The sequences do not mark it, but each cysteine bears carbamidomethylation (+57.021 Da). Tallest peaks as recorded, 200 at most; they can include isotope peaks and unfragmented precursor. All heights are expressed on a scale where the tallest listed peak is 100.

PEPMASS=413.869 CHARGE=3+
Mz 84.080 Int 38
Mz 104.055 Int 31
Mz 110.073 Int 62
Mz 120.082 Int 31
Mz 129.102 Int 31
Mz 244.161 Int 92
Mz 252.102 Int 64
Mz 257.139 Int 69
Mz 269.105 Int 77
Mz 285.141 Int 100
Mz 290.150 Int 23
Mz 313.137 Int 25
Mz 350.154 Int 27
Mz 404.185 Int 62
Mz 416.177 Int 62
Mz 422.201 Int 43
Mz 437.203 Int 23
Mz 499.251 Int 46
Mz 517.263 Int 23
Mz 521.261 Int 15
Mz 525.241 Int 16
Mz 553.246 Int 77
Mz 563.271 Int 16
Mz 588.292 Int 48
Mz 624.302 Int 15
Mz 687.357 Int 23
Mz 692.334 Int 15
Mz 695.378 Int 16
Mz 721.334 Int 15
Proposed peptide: MHFHVAEGSPK
Match probability: 99%
Modified residues: none; Monoisotopic mass: 1238.5866 Da; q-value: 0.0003
Labelled peaks:
84.08	Imm-K-17
104.06	Imm-M
110.07	Imm-H
120.08	Imm-F
129.10	y1-18
244.16	y2
269.11	b2
416.18	b3
499.25	y5-18
517.26	y5
521.26	int. HFHV
588.29	y6
687.36	y7

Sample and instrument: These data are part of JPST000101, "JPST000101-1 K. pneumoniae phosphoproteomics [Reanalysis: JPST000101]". Taxonomy: Klebsiella pneumoniae. Recorded for this sample: extract: phosphopeptide enrichment. Digestion protease: trypsin. MS instrument: TripleTOF 5600.